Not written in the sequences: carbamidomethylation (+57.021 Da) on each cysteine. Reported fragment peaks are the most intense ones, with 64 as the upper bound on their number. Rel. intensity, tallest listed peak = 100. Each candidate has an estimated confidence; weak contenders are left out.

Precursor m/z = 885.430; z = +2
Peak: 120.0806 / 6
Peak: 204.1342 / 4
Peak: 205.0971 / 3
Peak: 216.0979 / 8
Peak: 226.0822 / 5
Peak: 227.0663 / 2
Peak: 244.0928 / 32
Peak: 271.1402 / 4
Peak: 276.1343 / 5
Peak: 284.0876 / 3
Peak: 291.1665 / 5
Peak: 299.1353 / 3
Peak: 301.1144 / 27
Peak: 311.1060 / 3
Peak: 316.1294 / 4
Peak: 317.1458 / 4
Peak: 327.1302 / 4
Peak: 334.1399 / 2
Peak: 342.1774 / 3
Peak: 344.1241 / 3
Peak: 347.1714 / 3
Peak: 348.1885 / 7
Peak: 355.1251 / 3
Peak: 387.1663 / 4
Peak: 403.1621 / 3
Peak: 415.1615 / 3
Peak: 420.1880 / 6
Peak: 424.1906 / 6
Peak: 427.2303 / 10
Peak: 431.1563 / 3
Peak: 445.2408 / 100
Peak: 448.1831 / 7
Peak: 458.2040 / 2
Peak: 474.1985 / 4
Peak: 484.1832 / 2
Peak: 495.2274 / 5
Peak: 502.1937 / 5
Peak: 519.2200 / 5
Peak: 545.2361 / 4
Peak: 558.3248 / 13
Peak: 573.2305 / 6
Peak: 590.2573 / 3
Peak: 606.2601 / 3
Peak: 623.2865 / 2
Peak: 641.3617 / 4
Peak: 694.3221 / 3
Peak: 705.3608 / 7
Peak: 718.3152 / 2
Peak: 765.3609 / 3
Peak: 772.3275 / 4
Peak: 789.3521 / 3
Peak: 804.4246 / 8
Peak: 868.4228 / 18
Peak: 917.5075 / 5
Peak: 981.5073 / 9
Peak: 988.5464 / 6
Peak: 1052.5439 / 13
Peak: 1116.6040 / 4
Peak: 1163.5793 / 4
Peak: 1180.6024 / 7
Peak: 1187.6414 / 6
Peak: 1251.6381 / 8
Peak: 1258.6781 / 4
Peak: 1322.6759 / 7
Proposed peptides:
1) NEGFAAQAIYM[Oxidation]IPGSGK 0.99
PTMs: oxidation on M11 | Chemical formula: C78H120N20O25S | Calculated mass: 1768.8454 Da | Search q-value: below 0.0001 | Residues the ladder does not order: N1-E2, G16-K17
Matched peaks: y2 = 204.1342, y3 = 291.1665, y4 = 348.1885, y5 = 445.2408, y6 = 558.3248, y7 = 705.3608, y8 = 868.4228, y9 = 981.5073, y10 = 1052.5439, y11 = 1180.6024, y12 = 1251.6381, y13 = 1322.6759, b2 = 244.0928, b3 = 301.1144, b4 = 448.1831, b5 = 519.2200, b6 = 590.2573, b7 = 718.3152, b8 = 789.3521, y5-H2O = 427.2303, y7-CH4SO = 641.3617, y8-CH4SO = 804.4246, y9-CH4SO = 917.5075, y10-CH4SO = 988.5464, y11-CH4SO = 1116.6040, y11-NH3 = 1163.5793, y12-CH4SO = 1187.6414, y13-CH4SO = 1258.6781, b2-H2O = 226.0822, b2-NH3 = 227.0663, b3-NH3 = 284.0876, b4-NH3 = 431.1563, b5-NH3 = 502.1937, b6-NH3 = 573.2305, b8-NH3 = 772.3275, a2 = 216.0979, a4 = 420.1880, int GF = 205.0971, int AAQ = 271.1402, int GFA = 276.1343, int PGSG = 299.1353, int YM[Oxidation] = 311.1060, int EGF-H2O = 316.1294, int EGF = 334.1399, int AAQA = 342.1774, int GFAA = 347.1714, int IYM[Oxidation] = 424.1906, int AIYM[Oxidation] = 495.2274, imm(F) = 120.0806

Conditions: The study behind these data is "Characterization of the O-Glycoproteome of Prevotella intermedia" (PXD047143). Organism: Prevotella intermedia ATCC 25611 = DSM 20706. Sample details: strain: ATCC 25611. Protease used: trypsin. Analysis was carried out on Orbitrap Fusion Lumos.